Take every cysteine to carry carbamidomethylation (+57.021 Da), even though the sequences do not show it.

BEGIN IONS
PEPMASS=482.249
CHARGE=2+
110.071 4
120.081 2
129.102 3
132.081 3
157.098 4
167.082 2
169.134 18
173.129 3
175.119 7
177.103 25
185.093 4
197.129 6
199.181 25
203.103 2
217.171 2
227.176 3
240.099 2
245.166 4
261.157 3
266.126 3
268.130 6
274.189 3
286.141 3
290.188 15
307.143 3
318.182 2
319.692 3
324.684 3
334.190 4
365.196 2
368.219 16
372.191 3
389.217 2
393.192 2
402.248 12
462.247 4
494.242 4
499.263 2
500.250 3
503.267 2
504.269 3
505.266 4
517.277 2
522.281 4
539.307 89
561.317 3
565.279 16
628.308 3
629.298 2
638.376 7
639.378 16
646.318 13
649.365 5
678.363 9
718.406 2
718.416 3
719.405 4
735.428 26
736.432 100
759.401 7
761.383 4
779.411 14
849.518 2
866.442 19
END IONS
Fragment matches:
m/z 157.098: a2
m/z 167.082: b2-H2O
m/z 175.119: y1
m/z 185.093: b2
m/z 268.130: b3-H2O
m/z 286.141: b3
m/z 393.192: y3
m/z 494.242: y4
m/z 565.279: y5
m/z 678.363: y6
m/z 779.411: y7
m/z 866.442: y8
Candidate peptides:
  PSTIATSMR, 99%
Modified residues: none
Chemical formula: C39H70N12O14S
Theoretical neutral mass: 962.4855 Da
Bond coverage: 7 of 8
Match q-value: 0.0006
Protein's organism: Mus musculus
Residues the ladder does not order: S7-M8

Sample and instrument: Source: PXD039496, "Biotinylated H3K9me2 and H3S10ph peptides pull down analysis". Sample origin: Mus musculus. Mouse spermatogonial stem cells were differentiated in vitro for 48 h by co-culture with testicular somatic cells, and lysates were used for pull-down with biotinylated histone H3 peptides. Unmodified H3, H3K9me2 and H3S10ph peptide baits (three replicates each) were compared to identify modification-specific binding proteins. Experimental condition: strain: EGFP-SSC cell line; material: spermatogonial stem cell lysate; treatment: H3S10ph peptide bait; time: 48 h differentiation co-culture; extract: biotin-streptavidin peptide pull-down, on-bead digest. Enzymatic digestion was performed using trypsin. Measured on Orbitrap Fusion Lumos. Fragment peaks have been charge-reduced to 1+ wherever their charge could be determined.